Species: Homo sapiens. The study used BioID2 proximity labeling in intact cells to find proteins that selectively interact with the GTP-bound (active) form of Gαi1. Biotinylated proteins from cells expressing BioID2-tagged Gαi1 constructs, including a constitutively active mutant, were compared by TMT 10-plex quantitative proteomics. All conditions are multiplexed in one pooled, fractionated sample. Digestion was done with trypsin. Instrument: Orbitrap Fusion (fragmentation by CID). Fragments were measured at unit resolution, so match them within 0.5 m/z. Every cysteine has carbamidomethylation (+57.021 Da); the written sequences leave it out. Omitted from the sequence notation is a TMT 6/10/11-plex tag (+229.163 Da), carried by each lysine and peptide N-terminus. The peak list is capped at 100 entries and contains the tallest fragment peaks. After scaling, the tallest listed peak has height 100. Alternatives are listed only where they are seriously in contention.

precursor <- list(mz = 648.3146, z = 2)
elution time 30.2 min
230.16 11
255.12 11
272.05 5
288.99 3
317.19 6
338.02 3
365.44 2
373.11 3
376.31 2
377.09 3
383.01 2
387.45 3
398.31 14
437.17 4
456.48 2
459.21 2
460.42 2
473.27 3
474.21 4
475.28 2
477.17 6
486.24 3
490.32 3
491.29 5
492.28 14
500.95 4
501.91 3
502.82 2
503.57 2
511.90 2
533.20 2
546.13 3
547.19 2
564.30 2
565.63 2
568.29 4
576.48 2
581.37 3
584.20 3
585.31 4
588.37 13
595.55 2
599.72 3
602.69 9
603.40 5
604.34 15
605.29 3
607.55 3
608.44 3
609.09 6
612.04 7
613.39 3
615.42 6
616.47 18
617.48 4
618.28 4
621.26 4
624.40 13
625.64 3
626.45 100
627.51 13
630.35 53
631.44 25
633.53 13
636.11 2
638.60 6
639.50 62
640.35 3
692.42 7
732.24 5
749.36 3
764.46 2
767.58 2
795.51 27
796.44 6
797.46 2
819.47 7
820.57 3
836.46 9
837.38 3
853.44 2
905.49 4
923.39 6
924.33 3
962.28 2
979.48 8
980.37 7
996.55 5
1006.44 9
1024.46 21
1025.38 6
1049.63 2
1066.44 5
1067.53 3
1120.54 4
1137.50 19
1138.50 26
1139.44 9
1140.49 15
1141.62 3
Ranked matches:
* SCSQGSSTPR | 99%
Chemical formula: C47[13C]4H87N16[15N]O20S; Calculated mass: 1294.6139 Da; Precursor error: +0.6 ppm; Explained intensity: 23%; Cleavages seen: 7 of 9; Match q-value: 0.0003; Protein match: Lysine-specific demethylase 5A (KDM5A, P29375); Position in protein: 1408-1417; Order taken from the database: C2-S3, P9-R10
Assignments: 255.12 = y2-NH3, 317.19 = b1, 459.21 = b2-H2O, 564.30 = b3, 604.34 = y6, 605.29 = y6+i, 639.50 = parent-H2O^2, 692.42 = b4, 749.36 = b5, 836.46 = b6, 837.38 = b6+i, 905.49 = b7-H2O, 923.39 = b7, 924.33 = b7+i, 979.48 = y9, 1006.44 = b8-H2O, 1024.46 = b8, 1025.38 = b8+i